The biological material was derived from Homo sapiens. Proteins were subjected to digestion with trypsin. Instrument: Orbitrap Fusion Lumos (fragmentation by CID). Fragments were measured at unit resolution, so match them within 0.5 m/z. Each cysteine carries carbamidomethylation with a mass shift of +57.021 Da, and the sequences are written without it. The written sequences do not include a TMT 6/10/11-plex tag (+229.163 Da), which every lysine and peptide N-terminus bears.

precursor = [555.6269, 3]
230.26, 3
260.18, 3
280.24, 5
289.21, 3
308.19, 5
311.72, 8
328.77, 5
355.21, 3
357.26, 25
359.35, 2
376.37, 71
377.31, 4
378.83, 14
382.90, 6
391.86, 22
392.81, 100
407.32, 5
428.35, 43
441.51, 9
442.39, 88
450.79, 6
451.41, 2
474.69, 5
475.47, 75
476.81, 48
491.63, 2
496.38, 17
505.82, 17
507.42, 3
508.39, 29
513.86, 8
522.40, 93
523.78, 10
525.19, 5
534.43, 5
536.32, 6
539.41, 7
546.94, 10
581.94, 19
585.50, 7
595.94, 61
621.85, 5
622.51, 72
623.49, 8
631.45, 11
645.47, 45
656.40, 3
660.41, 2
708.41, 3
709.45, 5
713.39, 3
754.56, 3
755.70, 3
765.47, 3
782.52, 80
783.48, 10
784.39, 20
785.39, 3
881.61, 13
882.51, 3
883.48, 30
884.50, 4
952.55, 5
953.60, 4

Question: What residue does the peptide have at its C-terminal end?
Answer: Residue: lysine (K).

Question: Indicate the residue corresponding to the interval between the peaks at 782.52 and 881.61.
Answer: The two peaks differ by 99.09; this matches valine (V), residue mass 99.07.

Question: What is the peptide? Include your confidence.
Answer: EHCGAVCFVK [very high, 99%]

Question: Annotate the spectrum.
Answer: 392.81 b5²⁺; 522.40 b7²⁺; 442.39 b6²⁺; 782.52 y4; 475.47 y2; 622.51 y3; 376.37 y1; 595.94 b8²⁺; 476.81 y6²⁺; 645.47 b9²⁺; 883.48 b6; 357.26 b4²⁺; 391.86 y4²⁺; 784.39 b5; 496.38 b2; 881.61 y5; 783.48 y4 isotope; 441.51 y5²⁺; 311.72 y3²⁺; 623.49 y3 isotope; 585.50 y8²⁺; 952.55 y6; 328.77 b3²⁺; 377.31 y1 isotope; 953.60 y6 isotope; 884.50 b6 isotope; 713.39 b4; 765.47 y4-NH3; 785.39 b5 isotope; 656.40 b3; 882.51 y5 isotope

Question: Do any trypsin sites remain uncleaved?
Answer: No.

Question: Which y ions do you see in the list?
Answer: y1, y2, y3, y4, y5, y6 and y8.

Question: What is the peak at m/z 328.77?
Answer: m/z 328.77 represents b3²⁺, namely the first 3 residues (EHC), charge 2+.

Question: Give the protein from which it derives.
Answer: Actin nucleation-promoting factor WAS (WAS, P42768), residues 67 to 76.